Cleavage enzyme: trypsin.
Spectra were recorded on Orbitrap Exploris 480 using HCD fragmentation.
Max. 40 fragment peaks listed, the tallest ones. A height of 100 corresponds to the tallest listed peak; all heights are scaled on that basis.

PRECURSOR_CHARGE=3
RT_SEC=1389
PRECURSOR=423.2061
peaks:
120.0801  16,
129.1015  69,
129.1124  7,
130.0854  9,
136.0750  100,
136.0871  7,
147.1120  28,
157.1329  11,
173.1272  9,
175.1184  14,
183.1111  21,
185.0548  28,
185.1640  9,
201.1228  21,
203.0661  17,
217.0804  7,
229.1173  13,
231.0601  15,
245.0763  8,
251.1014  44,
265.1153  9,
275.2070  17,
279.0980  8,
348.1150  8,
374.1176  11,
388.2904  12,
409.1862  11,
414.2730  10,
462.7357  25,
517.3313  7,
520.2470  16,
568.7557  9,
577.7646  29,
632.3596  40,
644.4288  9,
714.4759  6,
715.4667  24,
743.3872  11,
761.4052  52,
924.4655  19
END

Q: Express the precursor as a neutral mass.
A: 1266.596 Da. Working: subtract the proton mass 1.00728 from the m/z, then multiply by 3.

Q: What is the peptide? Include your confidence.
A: LDDYEDELKK [firm]

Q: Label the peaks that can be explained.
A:
136.0750  imm. Y
129.1015  y1-18
761.4052  y6
251.1014  DY-28 internal
632.3596  y5
577.7646  y9^2+
147.1120  y1
462.7357  y7^2+
201.1228  a2
924.4655  y7
275.2070  y2
203.0661  DD-28 internal
520.2470  y8^2+
231.0601  DD internal
229.1173  b2
388.2904  y3
743.3872  y6-18
374.1176  EDE internal
130.0854  y1-17
568.7557  y9-18^2+
279.0980  DY internal
245.0763  ED internal
517.3313  y4
217.0804  ED-28 internal

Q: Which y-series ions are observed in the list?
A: y1, y2, y3, y4, y5, y6, y7, y8 and y9.

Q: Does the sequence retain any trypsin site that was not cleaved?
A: It contains 1, located after K9.

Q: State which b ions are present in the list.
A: b2.

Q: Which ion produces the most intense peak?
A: m/z: 136.0750 | Ion: imm. Y | Description: the immonium ion of tyrosine